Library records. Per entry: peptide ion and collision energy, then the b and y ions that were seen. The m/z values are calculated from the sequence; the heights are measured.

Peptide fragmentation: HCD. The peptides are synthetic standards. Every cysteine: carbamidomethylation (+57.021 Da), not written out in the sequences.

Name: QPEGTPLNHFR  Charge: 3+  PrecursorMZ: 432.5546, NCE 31
175.119 | 0.29 [y1]
226.119 | 0.02 [b2]
230.127 | 0.19 [y3²⁺]
287.148 | 0.12 [y4²⁺]
322.187 | 0.33 [y2]
343.690 | 0.08 [y5²⁺]
392.217 | 1.00 [y6²⁺]
412.183 | 0.01 [b4]
442.741 | 0.07 [y7²⁺]
459.246 | 0.36 [y3]
471.251 | 0.10 [y8²⁺]
513.230 | 0.03 [b5]
535.773 | 0.05 [y9²⁺]
573.289 | 0.73 [y4]
686.373 | 0.24 [y5]
783.426 | 0.29 [y6]
884.474 | 0.01 [y7]
941.495 | 0.01 [y8]
1070.538 | 0.01 [y9]

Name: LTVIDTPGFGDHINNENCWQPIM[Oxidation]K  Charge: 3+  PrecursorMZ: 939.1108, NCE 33
147.113 | 0.39 [y1]
215.139 | 0.52 [b2]
294.148 | 0.44 [y2]
314.207 | 0.28 [b3]
504.285 | 1.00 [y4]
1366.700 | 0.14 [b13]

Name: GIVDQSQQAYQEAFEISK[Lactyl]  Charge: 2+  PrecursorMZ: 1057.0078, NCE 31
171.113 | 1.00 [b2]
219.134 | 0.02 [y1]
270.181 | 0.49 [b3]
385.208 | 0.53 [b4]
513.267 | 0.27 [b5]
548.293 | 0.73 [y4]
600.299 | 0.20 [b6]
695.361 | 0.56 [y5]
728.357 | 0.12 [b7]
757.362 | 0.05 [y12²⁺]
766.398 | 0.51 [y6]
800.878 | 0.02 [y13²⁺]
856.416 | 0.25 [b8]
864.907 | 0.03 [y14²⁺]
895.441 | 0.35 [y7]
927.453 | 0.23 [b9]
971.955 | 0.08 [y16²⁺]
1023.499 | 0.34 [y8]
1028.497 | 0.02 [y17²⁺]
1090.516 | 0.12 [b10]
1186.563 | 0.72 [y9]
1218.575 | 0.07 [b11]
1257.600 | 0.76 [y10]
1385.658 | 0.28 [y11]
1513.717 | 0.21 [y12]
1565.723 | 0.12 [b14]
1600.749 | 0.49 [y13]
1728.807 | 0.05 [y14]
1843.834 | 0.12 [y15]
1942.903 | 0.03 [y16]

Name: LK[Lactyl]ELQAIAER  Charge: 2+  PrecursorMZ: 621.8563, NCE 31
175.119 | 0.33 [y1]
280.164 | 0.01 [y5²⁺]
304.162 | 0.06 [y2]
314.207 | 0.60 [b2]
375.199 | 0.23 [y3]
434.761 | 0.01 [b7²⁺]
443.250 | 0.42 [b3]
488.283 | 0.16 [y4]
556.334 | 0.08 [b4]
559.320 | 0.28 [y5]
565.314 | 0.09 [y9²⁺]
687.378 | 0.39 [y6]
755.430 | 0.05 [b6]
800.462 | 0.44 [y7]
868.514 | 0.01 [b7]
929.505 | 1.00 [y8]
1068.594 | 0.01 [b9]
1129.621 | 0.10 [y9]

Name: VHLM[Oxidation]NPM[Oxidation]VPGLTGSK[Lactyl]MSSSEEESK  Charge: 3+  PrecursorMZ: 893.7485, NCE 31
147.113 | 1.00 [y1]
234.145 | 0.21 [y2]
237.135 | 0.13 [b2]
350.219 | 0.15 [b3]
354.679 | 0.18 [b6²⁺]
363.187 | 0.15 [y3]
428.196 | 0.16 [b7²⁺]
477.730 | 0.14 [b8²⁺]
492.230 | 0.35 [y4]
507.208 | 0.04 [y9²⁺]
526.257 | 0.11 [b9²⁺]
611.297 | 0.72 [b5]
611.310 | 0.72 [b11²⁺]
621.273 | 0.03 [y5]
729.817 | 0.18 [y13²⁺]
795.337 | 0.14 [y7]
855.385 | 0.46 [b7]
863.396 | 0.50 [y16²⁺]
882.369 | 0.62 [y8]
954.454 | 0.62 [b8]
1013.409 | 0.56 [y9]
1094.508 | 0.18 [b20²⁺]
1221.612 | 0.08 [b11]
1300.557 | 0.03 [y11]
1322.660 | 0.02 [b12]
1357.579 | 0.38 [y12]
1458.626 | 0.36 [y13]
1725.785 | 0.12 [y16]

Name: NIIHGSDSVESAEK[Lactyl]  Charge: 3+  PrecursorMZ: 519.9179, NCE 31
110.071 | 0.44 [y1²⁺]
210.110 | 0.02 [y3²⁺]
219.134 | 0.02 [y1]
228.134 | 0.20 [b2]
253.626 | 0.02 [y4²⁺]
341.218 | 0.02 [b3]
348.177 | 0.23 [y2]
367.682 | 0.04 [y6²⁺]
369.182 | 0.06 [b7²⁺]
412.698 | 0.05 [b8²⁺]
419.214 | 0.20 [y3]
478.277 | 0.21 [b4]
506.246 | 0.55 [y4]
535.299 | 0.04 [b5]
570.270 | 0.01 [b11²⁺]
609.268 | 0.21 [y11²⁺]
622.331 | 0.03 [b6]
635.288 | 1.00 [y5]
665.810 | 0.12 [y12²⁺]
722.352 | 0.04 [y13²⁺]
734.357 | 0.09 [y6]
737.358 | 0.07 [b7]
821.389 | 0.03 [y7]
824.390 | 0.34 [b8]
923.458 | 0.02 [b9]
936.416 | 0.04 [y8]
1023.448 | 0.01 [y9]
1080.469 | 0.21 [y10]
1217.528 | 0.01 [y11]

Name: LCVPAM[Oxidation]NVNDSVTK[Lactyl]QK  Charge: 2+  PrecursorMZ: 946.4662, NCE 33
147.113 | 0.16 [y1]
275.171 | 0.32 [y2]
475.287 | 0.33 [y3]
576.335 | 0.59 [y4]
675.404 | 0.17 [y5]
760.375 | 1.00 [y13²⁺]
762.436 | 0.50 [y6]
809.909 | 0.24 [y14²⁺]
877.463 | 0.30 [y7]
991.505 | 0.87 [y8]
1090.574 | 0.32 [y9]
1204.617 | 0.52 [y10]
1351.652 | 0.19 [y11]
1422.689 | 0.15 [y12]
1519.742 | 0.71 [y13]
1618.811 | 0.08 [y14]

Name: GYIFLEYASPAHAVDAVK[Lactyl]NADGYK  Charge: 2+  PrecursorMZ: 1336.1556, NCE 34
147.113 | 0.18 [y1]
221.092 | 0.41 [b2]
334.176 | 1.00 [b3]
367.198 | 0.64 [y3]
481.245 | 0.35 [b4]
482.225 | 0.32 [y4]
553.262 | 0.32 [y5]
667.305 | 0.56 [y6]
723.371 | 0.21 [b6]
730.362 | 0.19 [y13²⁺]
814.407 | 0.17 [y15²⁺]
867.421 | 0.41 [y7]
966.489 | 0.21 [y8]
1037.526 | 0.48 [y9]
1152.553 | 0.24 [y10]
1251.622 | 0.17 [y11]
1322.659 | 0.25 [y12]
1459.718 | 0.19 [y13]
1627.807 | 0.62 [y15]
1714.839 | 0.27 [y16]
1785.877 | 0.18 [y17]

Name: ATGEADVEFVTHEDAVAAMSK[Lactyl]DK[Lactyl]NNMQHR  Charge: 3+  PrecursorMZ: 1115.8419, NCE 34
173.092 | 0.39 [b2]
175.119 | 0.89 [y1]
312.178 | 0.53 [y2]
359.156 | 0.38 [b4]
430.193 | 0.10 [b5]
440.236 | 0.25 [y3]
500.243 | 0.18 [y7²⁺]
545.220 | 0.23 [b6]
571.277 | 0.17 [y4]
644.289 | 0.15 [b7]
685.320 | 0.39 [y5]
701.331 | 0.17 [y10²⁺]
773.331 | 0.11 [b8]
786.844 | 0.22 [b15²⁺]
799.363 | 0.53 [y6]
999.479 | 0.81 [y7]
1113.505 | 0.11 [y18²⁺]
1114.506 | 0.92 [y8]
1164.029 | 0.24 [y19²⁺]
1287.097 | 0.22 [y21²⁺]
1314.622 | 0.37 [y9]
1351.619 | 0.19 [y22²⁺]
1401.153 | 0.19 [y23²⁺]
1401.654 | 1.00 [y10]
1532.694 | 0.43 [y11]
1572.681 | 0.13 [b15]
1603.732 | 0.43 [y12]
1671.750 | 0.16 [b16]
1674.769 | 0.51 [y13]